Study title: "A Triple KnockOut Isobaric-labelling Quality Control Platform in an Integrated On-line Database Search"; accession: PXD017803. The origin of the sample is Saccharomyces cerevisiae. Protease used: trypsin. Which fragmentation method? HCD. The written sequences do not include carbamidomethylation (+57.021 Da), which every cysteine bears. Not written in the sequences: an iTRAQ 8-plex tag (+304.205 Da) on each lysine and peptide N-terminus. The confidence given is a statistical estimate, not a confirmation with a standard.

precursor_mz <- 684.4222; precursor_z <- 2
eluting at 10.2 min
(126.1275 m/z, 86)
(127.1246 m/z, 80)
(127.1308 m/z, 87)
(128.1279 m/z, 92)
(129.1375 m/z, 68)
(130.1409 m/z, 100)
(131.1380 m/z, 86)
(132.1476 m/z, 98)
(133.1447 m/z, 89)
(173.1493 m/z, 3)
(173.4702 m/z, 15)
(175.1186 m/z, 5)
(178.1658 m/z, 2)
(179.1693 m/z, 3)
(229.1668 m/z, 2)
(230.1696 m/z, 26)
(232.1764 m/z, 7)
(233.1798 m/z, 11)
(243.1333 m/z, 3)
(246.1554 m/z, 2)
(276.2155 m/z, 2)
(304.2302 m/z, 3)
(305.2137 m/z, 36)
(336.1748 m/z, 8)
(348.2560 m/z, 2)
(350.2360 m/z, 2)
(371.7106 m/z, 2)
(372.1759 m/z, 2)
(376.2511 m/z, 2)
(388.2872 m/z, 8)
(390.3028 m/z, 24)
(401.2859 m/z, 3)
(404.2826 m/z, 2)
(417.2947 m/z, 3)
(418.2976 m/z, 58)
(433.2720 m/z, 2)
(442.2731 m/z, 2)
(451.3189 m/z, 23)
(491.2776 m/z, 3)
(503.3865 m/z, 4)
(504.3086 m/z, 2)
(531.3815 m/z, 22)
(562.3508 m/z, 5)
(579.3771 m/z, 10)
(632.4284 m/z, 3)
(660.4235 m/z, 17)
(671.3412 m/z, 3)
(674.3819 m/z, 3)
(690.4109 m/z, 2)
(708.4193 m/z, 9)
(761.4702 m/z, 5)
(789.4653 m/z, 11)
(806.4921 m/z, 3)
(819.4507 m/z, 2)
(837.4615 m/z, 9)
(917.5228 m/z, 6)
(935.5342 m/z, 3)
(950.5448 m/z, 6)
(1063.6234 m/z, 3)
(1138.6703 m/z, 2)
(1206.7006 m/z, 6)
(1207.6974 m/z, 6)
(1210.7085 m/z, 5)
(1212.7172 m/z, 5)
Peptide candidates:
- LLEEAGK | weak
- IIEEAGK | weak
Measured neutral mass: 1366.830 Da
Labelled peaks, assuming the first:
(126.1275 m/z, 86) <none>
(127.1246 m/z, 80) <none>
(127.1308 m/z, 87) <none>
(128.1279 m/z, 92) <none>
(129.1375 m/z, 68) <none>
(130.1409 m/z, 100) <none>
(131.1380 m/z, 86) <none>
(132.1476 m/z, 98) <none>
(133.1447 m/z, 89) <none>
(173.1493 m/z, 3) <none>
(173.4702 m/z, 15) <none>
(175.1186 m/z, 5) <none>
(178.1658 m/z, 2) <none>
(179.1693 m/z, 3) <none>
(229.1668 m/z, 2) <none>
(230.1696 m/z, 26) <none>
(232.1764 m/z, 7) <none>
(233.1798 m/z, 11) <none>
(243.1333 m/z, 3) <none>
(246.1554 m/z, 2) <none>
(276.2155 m/z, 2) <none>
(304.2302 m/z, 3) <none>
(305.2137 m/z, 36) <whole tag>
(336.1748 m/z, 8) <none>
(348.2560 m/z, 2) <none>
(350.2360 m/z, 2) <none>
(371.7106 m/z, 2) <none>
(372.1759 m/z, 2) <none>
(376.2511 m/z, 2) <none>
(388.2872 m/z, 8) <none>
(390.3028 m/z, 24) <a1>
(401.2859 m/z, 3) <none>
(404.2826 m/z, 2) <none>
(417.2947 m/z, 3) <none>
(418.2976 m/z, 58) <b1>
(433.2720 m/z, 2) <none>
(442.2731 m/z, 2) <none>
(451.3189 m/z, 23) <y1>
(491.2776 m/z, 3) <none>
(503.3865 m/z, 4) <a2>
(504.3086 m/z, 2) <none>
(531.3815 m/z, 22) <b2>
(562.3508 m/z, 5) <y3-NH3>
(579.3771 m/z, 10) <y3>
(632.4284 m/z, 3) <a3>
(660.4235 m/z, 17) <b3>
(671.3412 m/z, 3) <none>
(674.3819 m/z, 3) <none>
(690.4109 m/z, 2) <y4-H2O>
(708.4193 m/z, 9) <y4>
(761.4702 m/z, 5) <a4>
(789.4653 m/z, 11) <b4>
(806.4921 m/z, 3) <none>
(819.4507 m/z, 2) <y5-H2O>
(837.4615 m/z, 9) <y5>
(917.5228 m/z, 6) <b6>
(935.5342 m/z, 3) <none>
(950.5448 m/z, 6) <y6>
(1063.6234 m/z, 3) <none>
(1138.6703 m/z, 2) <none>
(1206.7006 m/z, 6) <none>
(1207.6974 m/z, 6) <none>
(1210.7085 m/z, 5) <none>
(1212.7172 m/z, 5) <none>